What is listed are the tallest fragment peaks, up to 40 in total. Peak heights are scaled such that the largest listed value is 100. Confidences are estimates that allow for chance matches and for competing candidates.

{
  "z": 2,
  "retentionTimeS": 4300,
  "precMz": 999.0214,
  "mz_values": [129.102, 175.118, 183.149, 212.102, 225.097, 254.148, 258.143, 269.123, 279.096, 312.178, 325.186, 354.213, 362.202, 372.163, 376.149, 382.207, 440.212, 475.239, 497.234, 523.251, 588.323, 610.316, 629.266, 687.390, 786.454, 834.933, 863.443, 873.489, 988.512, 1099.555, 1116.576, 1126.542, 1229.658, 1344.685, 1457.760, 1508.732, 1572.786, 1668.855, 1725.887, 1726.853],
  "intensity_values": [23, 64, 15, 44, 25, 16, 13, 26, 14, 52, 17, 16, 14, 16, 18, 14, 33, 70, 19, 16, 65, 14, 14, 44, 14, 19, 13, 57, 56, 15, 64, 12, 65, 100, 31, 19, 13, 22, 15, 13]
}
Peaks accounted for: y1 = 175.118 | y2 = 312.178 | y3 = 475.239 | y4 = 588.323 | y5 = 687.390 | y6 = 786.454 | y7 = 873.489 | y8 = 988.512 | y9 = 1116.576 | y10 = 1229.658 | y11 = 1344.685 | y12 = 1457.760 | y14 = 1668.855 | y14^2+ = 834.933 | y15 = 1725.887 | y15^2+ = 863.443 | y9-NH3 = 1099.555 | b3-H2O = 254.148 | b6-NH3 = 523.251 | int(PN) = 212.102 | int(SLG) = 258.143 | int(GPN) = 269.123 | int(PNL) = 325.186 | int(LGPN) = 382.207 | int(PNLD) = 440.212
Peptide candidates: {"ASLGPNLDLQDSVVLYHR": "very high"}
Mods: none | Chemical formula: C88H141N25O28 | Monoisotopic mass: 1996.0378 Da | Error: -4.8 ppm | Bonds covered: 14 of 17 | Source protein: DNA excision repair protein ERCC-6-like (Ercc6l, Q8BHK9) | Order taken from the database: A1-L3, P5-N6

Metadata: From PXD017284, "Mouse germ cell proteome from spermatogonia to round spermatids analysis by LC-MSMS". The analysed material came from Mus musculus. Enzymatic digestion was performed using trypsin. Peptides were fragmented with HCD and the spectra were recorded on Q Exactive HF.